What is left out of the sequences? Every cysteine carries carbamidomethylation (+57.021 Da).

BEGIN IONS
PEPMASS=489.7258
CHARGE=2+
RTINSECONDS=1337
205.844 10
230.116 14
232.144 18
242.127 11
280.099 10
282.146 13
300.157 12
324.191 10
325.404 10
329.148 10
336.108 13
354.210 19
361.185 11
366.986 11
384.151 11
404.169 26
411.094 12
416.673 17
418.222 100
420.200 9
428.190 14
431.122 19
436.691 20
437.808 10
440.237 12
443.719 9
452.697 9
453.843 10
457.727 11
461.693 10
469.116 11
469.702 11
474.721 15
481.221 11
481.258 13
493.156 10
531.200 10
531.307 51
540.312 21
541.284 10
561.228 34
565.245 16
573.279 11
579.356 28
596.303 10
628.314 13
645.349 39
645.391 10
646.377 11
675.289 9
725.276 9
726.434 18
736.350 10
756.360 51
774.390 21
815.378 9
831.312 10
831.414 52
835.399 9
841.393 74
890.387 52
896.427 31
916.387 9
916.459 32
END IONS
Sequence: M[Oxidation]GENLWGR
Confidence: 0.99
Modified residues: oxidation on M1; Explained intensity: 32%; Species: Caulobacter vibrioides; Residues the ladder does not order: G7-R8
Explained peaks: 418.22 [y_3]; 831.41 [y_7]; 531.31 [y_4]; 645.35 [y_5]; 561.23 [b_5]; 774.39 [y_6]; 431.12 [b_4-NH3]; 232.14 [y_2]; 628.31 [y_5-NH3]; 384.15 [b_4-CH4SO]; 457.73 [prec-CH4SO++]; 481.22 [prec-NH3++]

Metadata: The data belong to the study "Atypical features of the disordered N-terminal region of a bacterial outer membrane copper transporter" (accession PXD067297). The sample was sourced from Caulobacter vibrioides NA1000. Experimental condition: strain: NA1000; medium: PYE. The peptides come from proteins digested with trypsin. Which instrument? timsTOF Pro.